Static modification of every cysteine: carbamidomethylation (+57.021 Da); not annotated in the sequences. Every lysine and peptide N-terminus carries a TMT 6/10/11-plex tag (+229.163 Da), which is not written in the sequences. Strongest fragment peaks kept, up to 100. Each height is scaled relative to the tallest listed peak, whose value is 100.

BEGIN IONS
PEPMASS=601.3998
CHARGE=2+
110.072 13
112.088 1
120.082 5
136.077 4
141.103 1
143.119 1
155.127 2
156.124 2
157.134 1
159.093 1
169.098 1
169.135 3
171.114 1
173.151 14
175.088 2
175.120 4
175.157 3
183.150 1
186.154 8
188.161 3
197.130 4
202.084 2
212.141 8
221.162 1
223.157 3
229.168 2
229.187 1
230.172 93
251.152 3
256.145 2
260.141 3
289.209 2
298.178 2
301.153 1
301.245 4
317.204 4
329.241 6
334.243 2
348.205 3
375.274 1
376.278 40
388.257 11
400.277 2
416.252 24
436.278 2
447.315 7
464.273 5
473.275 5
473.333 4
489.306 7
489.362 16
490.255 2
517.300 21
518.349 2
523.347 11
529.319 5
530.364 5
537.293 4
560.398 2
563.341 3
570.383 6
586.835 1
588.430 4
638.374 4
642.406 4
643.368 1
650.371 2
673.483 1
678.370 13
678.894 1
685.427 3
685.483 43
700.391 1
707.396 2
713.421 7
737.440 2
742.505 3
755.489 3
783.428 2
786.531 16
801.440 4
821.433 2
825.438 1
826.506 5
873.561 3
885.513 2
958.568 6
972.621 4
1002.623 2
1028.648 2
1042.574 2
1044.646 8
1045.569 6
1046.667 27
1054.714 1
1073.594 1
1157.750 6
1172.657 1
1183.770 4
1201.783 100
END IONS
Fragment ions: whole tag = 230.172; a1 = 301.245; b1 = 329.241; y1 = 376.278; b2 = 400.277; y2 = 447.315; b3 = 529.319; y3 = 560.398; b4 = 642.406; y4 = 673.483; b5 = 755.489; y6 = 873.561
Rank 1: VAELIAK (90%)
Calculated mass: 1200.7848 Da
Precursor error: +0.2 ppm
Intensity explained: 24%
Protein match: Elongation factor Ts (tsf, Q0KA17)
Protein positions: 96-102
Protein's organism: Cupriavidus necator
Neutral mass: 1200.785 Da
Order taken from the database: none

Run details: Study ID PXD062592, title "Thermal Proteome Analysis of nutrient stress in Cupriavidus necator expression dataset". Sample organism: Cupriavidus necator H16. Sample details: strain: H16; material: cells. Peptides were produced with trypsin as the protease. MS instrument: Q Exactive. These are deconvoluted peaks, so an ion of higher charge, the precursor included, can appear at its 1+ m/z.